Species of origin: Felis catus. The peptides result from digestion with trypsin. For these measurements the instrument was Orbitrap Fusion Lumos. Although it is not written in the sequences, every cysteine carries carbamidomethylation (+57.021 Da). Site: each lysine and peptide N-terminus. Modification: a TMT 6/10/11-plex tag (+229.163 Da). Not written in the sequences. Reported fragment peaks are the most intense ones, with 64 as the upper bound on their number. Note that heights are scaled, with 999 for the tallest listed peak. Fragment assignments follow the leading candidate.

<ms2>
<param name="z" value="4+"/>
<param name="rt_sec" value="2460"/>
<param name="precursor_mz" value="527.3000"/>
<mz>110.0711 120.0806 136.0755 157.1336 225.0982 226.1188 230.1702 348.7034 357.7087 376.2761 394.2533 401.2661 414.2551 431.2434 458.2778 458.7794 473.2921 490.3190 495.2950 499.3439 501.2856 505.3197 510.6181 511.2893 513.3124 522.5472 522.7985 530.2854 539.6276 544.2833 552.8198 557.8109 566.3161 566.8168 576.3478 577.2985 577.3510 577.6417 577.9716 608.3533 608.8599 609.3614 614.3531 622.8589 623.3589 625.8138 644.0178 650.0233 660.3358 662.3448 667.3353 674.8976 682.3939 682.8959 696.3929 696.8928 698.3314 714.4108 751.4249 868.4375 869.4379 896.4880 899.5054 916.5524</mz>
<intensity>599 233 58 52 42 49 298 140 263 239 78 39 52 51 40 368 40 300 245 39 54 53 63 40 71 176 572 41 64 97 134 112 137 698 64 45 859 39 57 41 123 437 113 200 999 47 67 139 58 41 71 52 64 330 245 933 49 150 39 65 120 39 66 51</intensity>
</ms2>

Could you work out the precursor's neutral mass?
2105.171 Da; that is (m/z − 1.00728) times 4.

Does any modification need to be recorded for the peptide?
None.

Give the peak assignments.
imm(H): 110.0711
imm(F): 120.0806
int. HS: 225.0982
intact tag: 230.1702
y4-H2O^2+: 348.7034
y4^2+: 357.7087
y1: 376.2761
b3^2+: 401.2661
y5^2+: 431.2434
b4^2+: 458.7794
y2-NH3: 473.2921
y2: 490.3190
b9^3+: 510.6181
p-H2O^4+: 522.7985
b10^3+: 539.6276
b6-H2O^2+: 557.8109
b6^2+: 566.8168
y3: 577.3510
b11^3+: 577.6417
b11^3+ 13C: 577.9716
b7-H2O^2+: 614.3531
b7^2+: 623.3589
y4-H2O: 696.3929
b8^2+: 696.8928
y4: 714.4108
b4: 916.5524

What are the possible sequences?
  DVKDESLFHSNK, 0.99

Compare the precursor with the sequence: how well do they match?
Calc. m/z 527.3004, error -0.8 ppm.

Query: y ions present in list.
y1, y2, y3, y4 and y5.

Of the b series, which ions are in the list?
b3, b4, b6, b7, b8, b9, b10 and b11.